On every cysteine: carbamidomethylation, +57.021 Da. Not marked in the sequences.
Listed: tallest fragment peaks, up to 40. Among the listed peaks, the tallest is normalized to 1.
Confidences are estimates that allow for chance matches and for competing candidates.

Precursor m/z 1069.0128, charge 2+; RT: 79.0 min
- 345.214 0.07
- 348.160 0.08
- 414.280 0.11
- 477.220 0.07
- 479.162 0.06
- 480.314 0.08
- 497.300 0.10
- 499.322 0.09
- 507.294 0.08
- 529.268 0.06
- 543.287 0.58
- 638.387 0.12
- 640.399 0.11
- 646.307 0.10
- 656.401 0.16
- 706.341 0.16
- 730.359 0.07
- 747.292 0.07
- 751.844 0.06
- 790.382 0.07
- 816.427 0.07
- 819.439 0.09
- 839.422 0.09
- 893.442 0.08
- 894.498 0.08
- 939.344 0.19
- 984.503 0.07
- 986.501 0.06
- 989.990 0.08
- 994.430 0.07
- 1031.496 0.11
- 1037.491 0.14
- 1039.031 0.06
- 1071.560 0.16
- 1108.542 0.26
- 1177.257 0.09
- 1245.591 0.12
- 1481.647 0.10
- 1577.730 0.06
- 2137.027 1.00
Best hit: GTIGTLICWDQWYPEAAR (fairly high, 90%)
Modifications: only the fixed ones; Monoisotopic mass: 2136.0099 Da; Error: +0.6 ppm; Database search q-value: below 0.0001; From protein: N-carbamoylputrescine amidase (SAMN05444388_104168, A0A1M5MG52); Residues: 155-172; Measured neutral mass: 2136.011 Da; Order taken from the database: G1-T2, I3-I7, W9-Q11, P14-R18
Assignments:
- 345.214 0.07 <unknown>
- 348.160 0.08 <unknown>
- 414.280 0.11 <unknown>
- 477.220 0.07 <unknown>
- 479.162 0.06 <unknown>
- 480.314 0.08 <unknown>
- 497.300 0.10 <unknown>
- 499.322 0.09 <unknown>
- 507.294 0.08 <unknown>
- 529.268 0.06 <unknown>
- 543.287 0.58 <y5>
- 638.387 0.12 <b7-H2O>
- 640.399 0.11 <unknown>
- 646.307 0.10 <unknown>
- 656.401 0.16 <b7>
- 706.341 0.16 <y6>
- 730.359 0.07 <unknown>
- 747.292 0.07 <unknown>
- 751.844 0.06 <unknown>
- 790.382 0.07 <unknown>
- 816.427 0.07 <b8>
- 819.439 0.09 <unknown>
- 839.422 0.09 <unknown>
- 893.442 0.08 <unknown>
- 894.498 0.08 <unknown>
- 939.344 0.19 <unknown>
- 984.503 0.07 <b9-H2O>
- 986.501 0.06 <unknown>
- 989.990 0.08 <y16^2+>
- 994.430 0.07 <unknown>
- 1031.496 0.11 <y17-H2O^2+>
- 1037.491 0.14 <unknown>
- 1039.031 0.06 <unknown>
- 1071.560 0.16 <unknown>
- 1108.542 0.26 <unknown>
- 1177.257 0.09 <unknown>
- 1245.591 0.12 <b11>
- 1481.647 0.10 <y11>
- 1577.730 0.06 <b13-NH3>
- 2137.027 1.00 <prec>

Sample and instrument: The sample was taken from Flavobacterium johnsoniae. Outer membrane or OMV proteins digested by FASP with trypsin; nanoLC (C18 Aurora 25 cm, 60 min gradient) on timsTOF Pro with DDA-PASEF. The sample: medium: CYE medium. The digesting enzyme was trypsin. What were the spectra measured on? timsTOF Pro.